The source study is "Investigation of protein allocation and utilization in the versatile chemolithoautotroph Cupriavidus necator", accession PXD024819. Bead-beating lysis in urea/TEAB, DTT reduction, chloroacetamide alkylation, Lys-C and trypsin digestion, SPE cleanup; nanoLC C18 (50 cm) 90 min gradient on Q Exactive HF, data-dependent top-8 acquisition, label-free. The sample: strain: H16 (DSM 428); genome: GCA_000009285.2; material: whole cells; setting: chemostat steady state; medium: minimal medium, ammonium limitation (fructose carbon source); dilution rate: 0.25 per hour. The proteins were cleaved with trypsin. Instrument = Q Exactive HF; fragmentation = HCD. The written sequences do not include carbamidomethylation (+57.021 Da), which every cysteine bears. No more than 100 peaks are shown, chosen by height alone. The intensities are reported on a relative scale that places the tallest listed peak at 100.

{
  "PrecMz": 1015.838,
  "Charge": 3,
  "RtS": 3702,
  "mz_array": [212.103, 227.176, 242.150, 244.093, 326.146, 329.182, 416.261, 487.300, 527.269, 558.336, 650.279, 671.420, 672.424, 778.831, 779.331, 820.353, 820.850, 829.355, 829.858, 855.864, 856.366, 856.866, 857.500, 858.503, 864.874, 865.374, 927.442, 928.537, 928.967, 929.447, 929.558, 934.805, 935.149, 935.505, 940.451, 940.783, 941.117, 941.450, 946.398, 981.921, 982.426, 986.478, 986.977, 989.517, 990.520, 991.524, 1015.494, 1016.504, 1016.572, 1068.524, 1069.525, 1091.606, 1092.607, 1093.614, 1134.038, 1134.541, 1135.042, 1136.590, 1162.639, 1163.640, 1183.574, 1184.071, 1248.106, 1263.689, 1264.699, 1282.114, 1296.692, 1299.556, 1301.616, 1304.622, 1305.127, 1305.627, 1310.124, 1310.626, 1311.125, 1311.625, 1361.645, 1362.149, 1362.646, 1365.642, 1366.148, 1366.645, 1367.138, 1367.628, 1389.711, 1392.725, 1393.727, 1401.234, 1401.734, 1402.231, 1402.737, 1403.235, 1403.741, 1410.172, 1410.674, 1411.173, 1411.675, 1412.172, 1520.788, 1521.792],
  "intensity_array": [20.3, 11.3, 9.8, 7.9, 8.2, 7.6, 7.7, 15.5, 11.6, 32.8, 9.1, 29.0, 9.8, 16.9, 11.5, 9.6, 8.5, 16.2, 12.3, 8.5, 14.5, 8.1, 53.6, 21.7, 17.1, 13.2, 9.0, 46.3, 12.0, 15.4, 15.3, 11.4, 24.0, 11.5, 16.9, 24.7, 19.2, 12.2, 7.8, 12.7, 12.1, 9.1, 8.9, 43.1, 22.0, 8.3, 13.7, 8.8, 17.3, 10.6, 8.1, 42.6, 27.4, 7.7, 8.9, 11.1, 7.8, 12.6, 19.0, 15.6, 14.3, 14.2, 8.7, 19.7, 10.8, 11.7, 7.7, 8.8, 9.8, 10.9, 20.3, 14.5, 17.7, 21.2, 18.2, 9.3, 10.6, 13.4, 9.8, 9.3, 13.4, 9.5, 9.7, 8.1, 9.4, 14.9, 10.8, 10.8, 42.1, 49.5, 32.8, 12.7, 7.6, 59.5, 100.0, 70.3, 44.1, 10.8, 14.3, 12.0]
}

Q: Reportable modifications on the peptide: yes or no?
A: Yes, report dioxidation on W8.

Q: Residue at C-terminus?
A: R (arginine).

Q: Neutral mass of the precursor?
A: The m/z less the proton mass (1.00728), all multiplied by 3, is 3044.492 Da.

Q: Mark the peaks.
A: y3+ 416.261 | y4+ 487.300 | y5+ 558.336 | y6+ 671.420 | y7+ 857.500 | y8+ 928.537 | y9+ 1091.606 | y10+ 1162.639 | y11+ 1263.689 | y12+ 1392.725 | y14+ 1520.788 | y19++ 1134.038 | y20++ 1183.574 | y22++ 1304.622 | y23++ 1361.645 | y24++ 1410.172 | y24+++ 940.451 | b2+ 227.176 | b9-NH3+ 1136.590 | internal DGA 244.093 | internal PNN 326.146 | y6+ isotope 672.424 | y7+ isotope 858.503 | y24+++ isotope 940.783 | y24+++ 2nd isotope 941.117 | y24+++ 3rd isotope 941.450 | y9+ isotope 1092.607 | y9+ 2nd isotope 1093.614 | y19++ isotope 1134.541 | y19++ 2nd isotope 1135.042 | y10+ isotope 1163.640 | y20++ isotope 1184.071 | y11+ isotope 1264.699 | y22++ isotope 1305.127 | y22++ 2nd isotope 1305.627 | y23++ isotope 1362.149 | y23++ 2nd isotope 1362.646 | y12+ isotope 1393.727 | y24++ isotope 1410.674 | y24++ 2nd isotope 1411.173 | y24++ 3rd isotope 1411.675 | y14+ isotope 1521.792

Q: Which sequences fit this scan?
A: LIPNNQVW[Dioxidation]RPCDGAETAYAWLAALQR
Conf.: 0.90